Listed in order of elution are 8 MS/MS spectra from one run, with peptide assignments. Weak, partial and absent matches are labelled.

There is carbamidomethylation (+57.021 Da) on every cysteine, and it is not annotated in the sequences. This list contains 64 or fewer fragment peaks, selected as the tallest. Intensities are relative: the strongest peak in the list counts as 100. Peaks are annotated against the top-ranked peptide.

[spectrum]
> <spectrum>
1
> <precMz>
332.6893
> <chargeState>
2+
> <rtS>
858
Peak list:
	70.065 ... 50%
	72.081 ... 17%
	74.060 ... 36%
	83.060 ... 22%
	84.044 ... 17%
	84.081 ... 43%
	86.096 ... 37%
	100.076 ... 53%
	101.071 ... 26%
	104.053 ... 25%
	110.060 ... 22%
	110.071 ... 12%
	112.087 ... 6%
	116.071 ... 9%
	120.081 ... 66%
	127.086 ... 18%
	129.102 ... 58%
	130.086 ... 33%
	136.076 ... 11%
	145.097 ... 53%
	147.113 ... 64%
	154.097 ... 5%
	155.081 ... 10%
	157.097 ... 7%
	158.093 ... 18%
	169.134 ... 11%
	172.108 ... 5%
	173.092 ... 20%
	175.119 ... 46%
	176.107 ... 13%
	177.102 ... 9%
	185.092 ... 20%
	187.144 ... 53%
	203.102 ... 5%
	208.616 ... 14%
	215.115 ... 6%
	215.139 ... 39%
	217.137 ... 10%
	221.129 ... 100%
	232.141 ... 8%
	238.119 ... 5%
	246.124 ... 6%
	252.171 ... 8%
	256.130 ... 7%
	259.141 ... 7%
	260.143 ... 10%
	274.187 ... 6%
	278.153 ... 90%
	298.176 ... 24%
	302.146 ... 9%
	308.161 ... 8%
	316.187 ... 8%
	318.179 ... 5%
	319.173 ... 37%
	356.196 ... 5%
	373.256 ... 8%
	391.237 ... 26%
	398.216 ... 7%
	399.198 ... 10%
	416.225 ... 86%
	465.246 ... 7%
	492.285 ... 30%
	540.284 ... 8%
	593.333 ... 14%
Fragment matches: nothing assigned
Plausible peptides: no confident match

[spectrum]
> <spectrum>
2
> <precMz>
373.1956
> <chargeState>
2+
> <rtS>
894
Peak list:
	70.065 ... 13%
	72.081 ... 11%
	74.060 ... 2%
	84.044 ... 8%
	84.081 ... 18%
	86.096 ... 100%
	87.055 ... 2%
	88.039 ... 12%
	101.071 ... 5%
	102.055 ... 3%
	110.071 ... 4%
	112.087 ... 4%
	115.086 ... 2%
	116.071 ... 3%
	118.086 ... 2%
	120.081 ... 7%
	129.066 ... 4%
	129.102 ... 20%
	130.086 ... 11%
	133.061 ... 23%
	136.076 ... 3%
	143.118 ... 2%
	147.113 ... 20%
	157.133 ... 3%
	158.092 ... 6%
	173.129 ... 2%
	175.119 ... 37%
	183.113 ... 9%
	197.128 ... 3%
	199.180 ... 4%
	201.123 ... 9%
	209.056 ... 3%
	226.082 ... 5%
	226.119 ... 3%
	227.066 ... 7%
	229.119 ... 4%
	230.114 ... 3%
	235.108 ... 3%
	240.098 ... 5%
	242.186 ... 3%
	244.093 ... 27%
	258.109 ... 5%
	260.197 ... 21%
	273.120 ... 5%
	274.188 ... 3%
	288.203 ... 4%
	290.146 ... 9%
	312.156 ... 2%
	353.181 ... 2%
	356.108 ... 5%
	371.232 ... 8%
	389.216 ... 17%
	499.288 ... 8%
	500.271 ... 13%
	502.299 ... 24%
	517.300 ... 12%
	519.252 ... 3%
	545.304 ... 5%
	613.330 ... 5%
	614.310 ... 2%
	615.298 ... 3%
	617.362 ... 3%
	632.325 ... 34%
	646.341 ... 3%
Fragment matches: nothing assigned
Plausible peptides: unknown

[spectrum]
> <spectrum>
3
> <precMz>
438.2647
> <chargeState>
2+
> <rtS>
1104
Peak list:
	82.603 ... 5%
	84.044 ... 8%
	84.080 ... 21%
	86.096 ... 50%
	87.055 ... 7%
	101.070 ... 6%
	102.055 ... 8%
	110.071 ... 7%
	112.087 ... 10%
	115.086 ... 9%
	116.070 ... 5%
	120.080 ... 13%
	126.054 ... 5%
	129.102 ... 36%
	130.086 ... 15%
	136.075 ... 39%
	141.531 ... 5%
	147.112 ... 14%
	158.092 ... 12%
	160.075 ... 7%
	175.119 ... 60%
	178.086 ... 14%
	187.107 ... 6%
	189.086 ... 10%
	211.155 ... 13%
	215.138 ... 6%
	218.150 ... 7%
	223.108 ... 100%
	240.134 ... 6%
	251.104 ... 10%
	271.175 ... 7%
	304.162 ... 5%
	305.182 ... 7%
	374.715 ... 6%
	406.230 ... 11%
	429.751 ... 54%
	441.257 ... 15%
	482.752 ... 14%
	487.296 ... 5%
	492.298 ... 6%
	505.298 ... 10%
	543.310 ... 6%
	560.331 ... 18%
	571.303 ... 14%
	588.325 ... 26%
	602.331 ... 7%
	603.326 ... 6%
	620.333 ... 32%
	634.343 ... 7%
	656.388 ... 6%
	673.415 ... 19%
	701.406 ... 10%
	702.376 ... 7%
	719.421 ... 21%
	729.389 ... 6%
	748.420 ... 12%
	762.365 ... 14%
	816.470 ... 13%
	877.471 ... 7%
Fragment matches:
y1 175.12
y4 492.30
y6 719.42
b4 441.26
b5 588.33
b6 701.41
y1-NH3 158.09
y2-NH3 271.18
y5-NH3 603.33
b5-NH3 571.30
a5 560.33
a6 673.42
parent-NH3++ 429.75
imm. Q-NH3 84.04
imm. L/I 86.10
imm. Q 101.07
imm. R-NH3 112.09
imm. F 120.08
Plausible peptides:
#1 RVQGFLR [likely]

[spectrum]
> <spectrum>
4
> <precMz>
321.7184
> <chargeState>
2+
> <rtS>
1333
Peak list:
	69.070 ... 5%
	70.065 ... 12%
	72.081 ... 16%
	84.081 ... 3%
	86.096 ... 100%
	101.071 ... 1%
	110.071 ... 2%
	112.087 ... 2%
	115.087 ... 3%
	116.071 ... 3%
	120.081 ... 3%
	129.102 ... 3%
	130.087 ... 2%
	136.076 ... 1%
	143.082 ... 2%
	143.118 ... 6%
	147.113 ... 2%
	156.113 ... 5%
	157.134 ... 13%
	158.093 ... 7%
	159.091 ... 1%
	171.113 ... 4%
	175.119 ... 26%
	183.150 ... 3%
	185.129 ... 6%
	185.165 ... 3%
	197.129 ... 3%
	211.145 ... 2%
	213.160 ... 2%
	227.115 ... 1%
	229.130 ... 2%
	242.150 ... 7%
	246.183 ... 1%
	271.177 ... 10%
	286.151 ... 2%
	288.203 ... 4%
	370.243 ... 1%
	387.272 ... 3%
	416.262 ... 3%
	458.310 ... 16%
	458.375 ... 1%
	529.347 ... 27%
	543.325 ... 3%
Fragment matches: nothing assigned
Plausible peptides: no confident match

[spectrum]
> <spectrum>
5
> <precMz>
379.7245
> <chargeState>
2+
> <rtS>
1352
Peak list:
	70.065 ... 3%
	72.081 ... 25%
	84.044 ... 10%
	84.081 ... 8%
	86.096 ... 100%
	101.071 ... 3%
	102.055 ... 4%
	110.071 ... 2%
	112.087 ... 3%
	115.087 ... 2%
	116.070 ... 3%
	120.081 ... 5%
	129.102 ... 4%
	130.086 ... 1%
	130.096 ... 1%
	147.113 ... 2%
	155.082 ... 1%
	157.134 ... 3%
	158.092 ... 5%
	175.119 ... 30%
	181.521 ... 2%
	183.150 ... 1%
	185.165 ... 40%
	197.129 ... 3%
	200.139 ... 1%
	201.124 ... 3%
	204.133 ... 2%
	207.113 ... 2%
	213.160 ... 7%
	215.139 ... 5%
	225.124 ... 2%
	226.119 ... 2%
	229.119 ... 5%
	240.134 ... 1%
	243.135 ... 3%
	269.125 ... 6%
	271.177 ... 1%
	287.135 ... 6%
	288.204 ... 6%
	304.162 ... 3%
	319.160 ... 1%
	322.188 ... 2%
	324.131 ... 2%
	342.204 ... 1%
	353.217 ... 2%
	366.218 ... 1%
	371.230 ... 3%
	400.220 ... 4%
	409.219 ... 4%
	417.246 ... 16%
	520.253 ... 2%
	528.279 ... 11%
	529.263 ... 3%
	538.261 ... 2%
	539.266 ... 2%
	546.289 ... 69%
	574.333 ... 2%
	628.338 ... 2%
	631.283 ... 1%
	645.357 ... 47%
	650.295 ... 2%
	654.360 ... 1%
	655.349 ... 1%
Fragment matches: nothing assigned
Plausible peptides: no reliable match

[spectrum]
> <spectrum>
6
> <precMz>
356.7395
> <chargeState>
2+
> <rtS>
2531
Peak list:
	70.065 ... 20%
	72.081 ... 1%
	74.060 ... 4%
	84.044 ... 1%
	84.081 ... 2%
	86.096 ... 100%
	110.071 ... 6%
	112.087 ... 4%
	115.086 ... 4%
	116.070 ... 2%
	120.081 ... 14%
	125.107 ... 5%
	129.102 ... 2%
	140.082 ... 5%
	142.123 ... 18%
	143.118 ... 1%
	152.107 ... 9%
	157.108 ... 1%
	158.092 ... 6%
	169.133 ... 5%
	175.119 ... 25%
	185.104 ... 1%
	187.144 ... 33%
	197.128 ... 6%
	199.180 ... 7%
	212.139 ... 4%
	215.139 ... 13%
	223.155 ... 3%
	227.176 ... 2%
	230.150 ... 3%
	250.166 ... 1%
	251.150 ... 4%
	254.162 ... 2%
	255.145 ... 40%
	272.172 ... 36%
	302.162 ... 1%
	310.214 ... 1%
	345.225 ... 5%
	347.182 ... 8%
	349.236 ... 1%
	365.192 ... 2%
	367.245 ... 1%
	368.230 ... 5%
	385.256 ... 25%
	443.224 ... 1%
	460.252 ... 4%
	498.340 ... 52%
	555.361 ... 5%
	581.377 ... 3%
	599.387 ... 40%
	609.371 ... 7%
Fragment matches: nothing assigned
Plausible peptides: unknown

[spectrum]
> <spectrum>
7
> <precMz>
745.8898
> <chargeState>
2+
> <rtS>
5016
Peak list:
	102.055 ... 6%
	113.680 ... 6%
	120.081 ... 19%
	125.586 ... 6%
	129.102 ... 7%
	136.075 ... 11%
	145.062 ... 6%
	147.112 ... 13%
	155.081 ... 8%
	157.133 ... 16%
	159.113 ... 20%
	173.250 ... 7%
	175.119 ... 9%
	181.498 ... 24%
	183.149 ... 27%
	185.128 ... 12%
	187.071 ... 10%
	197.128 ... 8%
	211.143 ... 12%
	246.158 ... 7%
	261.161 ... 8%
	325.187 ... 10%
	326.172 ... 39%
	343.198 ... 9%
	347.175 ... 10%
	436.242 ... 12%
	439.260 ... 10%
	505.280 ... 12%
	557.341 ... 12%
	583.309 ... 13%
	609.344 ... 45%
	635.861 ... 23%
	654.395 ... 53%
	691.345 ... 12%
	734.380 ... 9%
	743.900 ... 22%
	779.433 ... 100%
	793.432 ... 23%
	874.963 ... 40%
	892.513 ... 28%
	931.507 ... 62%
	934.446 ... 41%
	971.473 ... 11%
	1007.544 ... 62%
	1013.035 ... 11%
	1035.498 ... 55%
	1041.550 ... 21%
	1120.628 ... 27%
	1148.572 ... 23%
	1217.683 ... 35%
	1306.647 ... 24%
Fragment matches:
y1 147.11
y4 436.24
y5 583.31
y7 779.43
y8 892.51
y9 1007.54
y10 1120.63
y11 1217.68
y11++ 609.34
b2 145.06
y1-H2O 129.10
int. PLD 326.17
int. PLDL 439.26
imm. E 102.06
imm. F 120.08
Plausible peptides:
#1 SGEPLDLPVFTSTK [near certain]
Monoisotopic mass: 1489.7664 Da
Error: -0.9 ppm
Intensity explained: 38%
Source protein: pyruvate kinase (PYKII, A0A125YUJ7)
Likely interfering peptide: ALGTLTGWADCVVK, 2+, precursor 745.89. Ions: b2 185.13, b4 343.20, y4 505.28, y6 691.35, y8 934.45, y9 1035.50, y12 1306.65

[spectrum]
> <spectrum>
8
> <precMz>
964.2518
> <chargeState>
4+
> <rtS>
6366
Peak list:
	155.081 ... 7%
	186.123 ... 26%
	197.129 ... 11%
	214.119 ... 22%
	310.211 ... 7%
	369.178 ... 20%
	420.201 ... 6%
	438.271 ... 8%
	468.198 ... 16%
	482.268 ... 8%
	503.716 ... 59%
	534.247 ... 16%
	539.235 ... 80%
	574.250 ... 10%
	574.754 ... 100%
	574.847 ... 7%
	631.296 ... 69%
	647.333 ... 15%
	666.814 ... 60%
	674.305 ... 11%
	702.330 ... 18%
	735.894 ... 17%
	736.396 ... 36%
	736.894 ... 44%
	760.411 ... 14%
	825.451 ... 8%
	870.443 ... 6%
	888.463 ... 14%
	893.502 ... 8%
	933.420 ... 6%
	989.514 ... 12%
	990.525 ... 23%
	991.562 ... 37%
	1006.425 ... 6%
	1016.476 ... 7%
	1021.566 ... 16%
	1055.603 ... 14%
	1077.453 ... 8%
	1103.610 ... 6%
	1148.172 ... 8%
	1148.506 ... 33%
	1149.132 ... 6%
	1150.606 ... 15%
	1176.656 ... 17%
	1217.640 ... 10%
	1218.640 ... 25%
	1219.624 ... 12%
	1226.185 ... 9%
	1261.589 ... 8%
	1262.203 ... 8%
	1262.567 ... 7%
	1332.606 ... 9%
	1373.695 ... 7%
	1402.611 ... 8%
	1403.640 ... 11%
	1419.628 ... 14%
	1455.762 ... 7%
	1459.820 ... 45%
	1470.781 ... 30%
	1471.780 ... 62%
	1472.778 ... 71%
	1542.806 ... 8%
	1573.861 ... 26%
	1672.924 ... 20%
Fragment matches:
y7 825.45
y9 1021.57
y10 1150.61
y13 1459.82
y14 1573.86
y15 1672.92
y16++ 893.50
y18++ 991.56
y20++ 1055.60
y24++ 1176.66
y25++ 1226.19
b10++ 468.20
b11 1006.43
b11++ 503.72
b12 1077.45
b12++ 539.24
b13 1148.51
b13++ 574.75
b14 1261.59
b14++ 631.30
b15 1332.61
b15++ 666.81
b16 1403.64
b16++ 702.33
int. VN-CO 186.12
int. PV 197.13
int. VN 214.12
int. PVI 310.21
Plausible peptides:
#1 HGAPADAADEAAALAAVGGGAGAPVIVNPLVEPVHALVEEK [very likely]
Monoisotopic mass: 3853.0010 Da
Error: -5.9 ppm
Intensity explained: 57%

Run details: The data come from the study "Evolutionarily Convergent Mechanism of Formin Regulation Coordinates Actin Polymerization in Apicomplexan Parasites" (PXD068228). The sample was taken from Toxoplasma gondii ME49. Sample conditions: strain: ME49; extract: in-gel tryptic digest. Peptides were generated by digestion with trypsin. Instrument for these spectra: Orbitrap Eclipse.